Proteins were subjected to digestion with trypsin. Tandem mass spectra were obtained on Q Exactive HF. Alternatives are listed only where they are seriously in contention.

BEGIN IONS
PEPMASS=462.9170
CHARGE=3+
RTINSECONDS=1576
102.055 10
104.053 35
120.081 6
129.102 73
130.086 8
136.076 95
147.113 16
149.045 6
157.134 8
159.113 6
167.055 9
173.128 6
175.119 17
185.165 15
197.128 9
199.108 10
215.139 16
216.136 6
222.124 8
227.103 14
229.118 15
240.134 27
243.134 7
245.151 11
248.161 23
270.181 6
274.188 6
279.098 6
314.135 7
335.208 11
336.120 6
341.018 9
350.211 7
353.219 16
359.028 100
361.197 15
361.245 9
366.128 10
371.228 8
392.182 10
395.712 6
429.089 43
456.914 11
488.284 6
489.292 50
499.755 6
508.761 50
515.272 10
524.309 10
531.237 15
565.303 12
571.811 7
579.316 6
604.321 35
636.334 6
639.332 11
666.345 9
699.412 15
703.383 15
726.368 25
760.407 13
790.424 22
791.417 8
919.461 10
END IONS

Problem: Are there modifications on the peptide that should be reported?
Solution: Modifications to report: none.

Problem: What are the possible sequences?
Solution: TVAVPESVDWRK
Confidence in the match: 99%

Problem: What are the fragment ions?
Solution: 102.055 imm. E, 129.102 y1-H2O, 130.086 y1-NH3, 147.113 y1, 173.128 a2, 245.151 y3^2+, 270.181 internal-VAV, 314.135 internal-PES, 353.219 b4-H2O, 371.228 b4, 395.712 y6^2+, 456.914 precursor-H2O^3+, 489.292 y3, 499.755 y8-H2O^2+, 508.761 y8^2+, 579.316 b6-H2O, 604.321 y4, 666.345 b7-H2O, 703.383 y5, 790.424 y6, 919.461 y7

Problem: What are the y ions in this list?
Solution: y1, y3, y4, y5, y6, y7 and y8.

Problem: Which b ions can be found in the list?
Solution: b4.